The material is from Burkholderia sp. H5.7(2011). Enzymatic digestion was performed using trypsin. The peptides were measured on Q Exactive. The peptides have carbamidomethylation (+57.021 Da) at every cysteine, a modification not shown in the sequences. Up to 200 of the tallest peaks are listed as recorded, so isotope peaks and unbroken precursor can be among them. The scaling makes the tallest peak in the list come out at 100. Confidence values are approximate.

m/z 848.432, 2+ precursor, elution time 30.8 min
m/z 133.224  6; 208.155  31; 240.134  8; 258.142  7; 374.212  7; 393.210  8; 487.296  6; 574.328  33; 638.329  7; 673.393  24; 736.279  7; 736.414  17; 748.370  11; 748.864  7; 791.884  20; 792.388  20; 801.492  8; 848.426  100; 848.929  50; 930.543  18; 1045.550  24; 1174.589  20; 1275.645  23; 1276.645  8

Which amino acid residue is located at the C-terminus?
Arginine, R.

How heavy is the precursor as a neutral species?
1694.849 Da, from (m/z − 1.00728) × 2.

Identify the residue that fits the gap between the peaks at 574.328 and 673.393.
Between the peaks lies a gap of 99.065, matching valine (V), for which the residue mass is 99.068.

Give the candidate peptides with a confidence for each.
LSGYTEDEKVSIAQR, 0.99

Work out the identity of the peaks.
374.212 -> y3, 487.296 -> y4, 574.328 -> y5, 673.393 -> y6, 801.492 -> y7, 930.543 -> y8, 1045.550 -> y9, 1174.589 -> y10, 1275.645 -> y11, 638.329 -> y11^2, 748.370 -> y13^2, 791.884 -> y14^2, 258.142 -> b3, 240.134 -> b3-H2O, 848.426 -> p^2, 792.388 -> y14^2 M+1, 848.929 -> p^2 M+1, 1276.645 -> y11 M+1